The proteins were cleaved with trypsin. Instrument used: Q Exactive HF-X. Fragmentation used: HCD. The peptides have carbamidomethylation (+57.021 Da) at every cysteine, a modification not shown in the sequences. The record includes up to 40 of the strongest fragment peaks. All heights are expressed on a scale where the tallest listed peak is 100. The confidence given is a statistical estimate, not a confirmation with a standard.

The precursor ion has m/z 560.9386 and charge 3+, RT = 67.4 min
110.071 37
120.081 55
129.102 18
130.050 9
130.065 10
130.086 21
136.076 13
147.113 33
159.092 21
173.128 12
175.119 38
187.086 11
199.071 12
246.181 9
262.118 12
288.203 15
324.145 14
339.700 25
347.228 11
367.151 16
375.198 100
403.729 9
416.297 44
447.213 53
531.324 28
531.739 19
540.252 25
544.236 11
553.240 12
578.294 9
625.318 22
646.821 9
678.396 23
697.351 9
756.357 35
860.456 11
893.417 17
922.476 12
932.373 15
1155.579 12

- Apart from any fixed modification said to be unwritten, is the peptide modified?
  Yes, it bears acetylation on the N-terminus.

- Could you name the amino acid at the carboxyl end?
  Lysine (K)

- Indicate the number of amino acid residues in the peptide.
  The peptide is 15 residues long.

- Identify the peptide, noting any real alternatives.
  [+42.0106]-SSATHSFDGAFDLRK
ID confidence: almost certain, 99%

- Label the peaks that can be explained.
  120.081 imm(F), 416.297 y3, 110.071 imm(H), 147.113 y1, 531.324 y4, 339.700 y5^2, 678.396 y5, 130.086 y1-NH3, 129.102 y1-H2O, 932.373 b9, 199.071 b2-H2O, 1155.579 y10, 578.294 y10^2, 403.729 y7^2, 646.821 y11^2, 130.050 b1, 697.351 y12^2